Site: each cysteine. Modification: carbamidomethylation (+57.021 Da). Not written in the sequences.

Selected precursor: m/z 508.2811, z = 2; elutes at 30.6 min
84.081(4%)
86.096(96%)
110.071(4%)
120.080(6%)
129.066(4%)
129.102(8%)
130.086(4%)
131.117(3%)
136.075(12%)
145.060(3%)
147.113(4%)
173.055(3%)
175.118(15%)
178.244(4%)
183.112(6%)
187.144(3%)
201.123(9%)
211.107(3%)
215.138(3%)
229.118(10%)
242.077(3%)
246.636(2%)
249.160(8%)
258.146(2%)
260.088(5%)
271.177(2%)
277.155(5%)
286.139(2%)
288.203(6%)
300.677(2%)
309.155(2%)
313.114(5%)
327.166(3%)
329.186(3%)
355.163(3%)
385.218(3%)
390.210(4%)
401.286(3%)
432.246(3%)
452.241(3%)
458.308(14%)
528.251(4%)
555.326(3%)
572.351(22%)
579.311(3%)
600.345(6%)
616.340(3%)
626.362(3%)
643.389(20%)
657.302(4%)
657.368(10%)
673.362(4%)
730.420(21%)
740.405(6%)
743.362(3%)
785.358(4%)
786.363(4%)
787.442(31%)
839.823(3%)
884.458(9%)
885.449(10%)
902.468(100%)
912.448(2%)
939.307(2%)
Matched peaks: 175.118 y1 +R; 288.203 y2 +I; 401.286 y3 +L; 458.308 y4 +G; 572.351 y5 +N; 643.389 y6 +A; 730.420 y7 +S; 787.442 y8 +G; 902.468 y9 +N[Deamidated]; 229.118 b2 +LN[Deamidated]; 286.139 b3 +G; 271.177 y2-NH3; 555.326 y5-NH3; 626.362 y6-NH3; 385.218 y8-H2O++; 884.458 y9-H2O; 885.449 y9-NH3; 211.107 b2-H2O; 355.163 b4-H2O; 201.123 a2; 258.146 a3; 145.060 GS internal; 173.055 N[Deamidated]G internal; 242.077 N[Deamidated]GS-H2O internal; 260.088 N[Deamidated]GS internal; 86.096 immonium L/I
Best candidate: LN[Deamidated]GSANGLIR - 99%
Elemental formula: C42H74N14O15
Calculated monoisotopic mass: 1014.5458 Da
Precursor error: +1.8 ppm
Share of listed intensity explained: 71%
Cleavages seen: 9 of 9
Measured neutral mass: 1014.548 Da
Order not shown by the fragments: none

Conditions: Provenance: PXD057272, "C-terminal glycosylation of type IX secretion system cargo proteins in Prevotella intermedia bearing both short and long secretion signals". Biological source: Prevotella intermedia ATCC 25611 = DSM 20706. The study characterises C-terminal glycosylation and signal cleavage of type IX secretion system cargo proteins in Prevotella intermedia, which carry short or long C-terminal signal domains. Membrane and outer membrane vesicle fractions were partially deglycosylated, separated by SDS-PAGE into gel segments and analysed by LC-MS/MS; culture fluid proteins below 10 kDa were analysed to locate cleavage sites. Conditions of this sample: strain: ATCC 25611; medium: brain-heart infusion and tryptic soy broth with hemin, vitamin K and cysteine; time: 24 h growth. Digestion protease: trypsin. Instrument for these spectra: Orbitrap Fusion Lumos.